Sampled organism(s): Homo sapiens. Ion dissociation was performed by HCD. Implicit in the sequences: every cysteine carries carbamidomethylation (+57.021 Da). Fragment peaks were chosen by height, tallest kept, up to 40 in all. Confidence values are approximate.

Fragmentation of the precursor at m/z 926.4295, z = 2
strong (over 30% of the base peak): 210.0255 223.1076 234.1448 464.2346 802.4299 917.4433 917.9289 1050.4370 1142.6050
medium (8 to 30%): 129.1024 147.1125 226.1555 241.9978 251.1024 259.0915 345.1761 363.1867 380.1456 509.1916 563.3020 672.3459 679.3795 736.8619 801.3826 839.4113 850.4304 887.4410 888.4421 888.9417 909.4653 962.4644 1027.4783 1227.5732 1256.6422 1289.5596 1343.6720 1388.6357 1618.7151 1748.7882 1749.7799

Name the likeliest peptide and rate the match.
SYEESNPKDPAAVTESK - 0.99

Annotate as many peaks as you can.
129.1024 (y1-H2O), 147.1125 (y1), 223.1076 (a2), 226.1555 (int(PK)), 234.1448 (y2), 251.1024 (b2), 259.0915 (int(EE)), 345.1761 (y3-H2O), 363.1867 (y3), 380.1456 (b3), 464.2346 (y4), 509.1916 (b4), 563.3020 (y5), 672.3459 (y13^2), 736.8619 (y14^2), 801.3826 (y15^2), 802.4299 (y8), 917.4433 (y9), 917.9289 (precursor-NH3^2), 1050.4370 (b9), 1142.6050 (y11), 1256.6422 (y12), 1289.5596 (b12), 1343.6720 (y13), 1388.6357 (b13), 1618.7151 (b15)

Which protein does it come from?
Signal peptide peptidase (HM13, Q8TCT9), residues 345 to 361.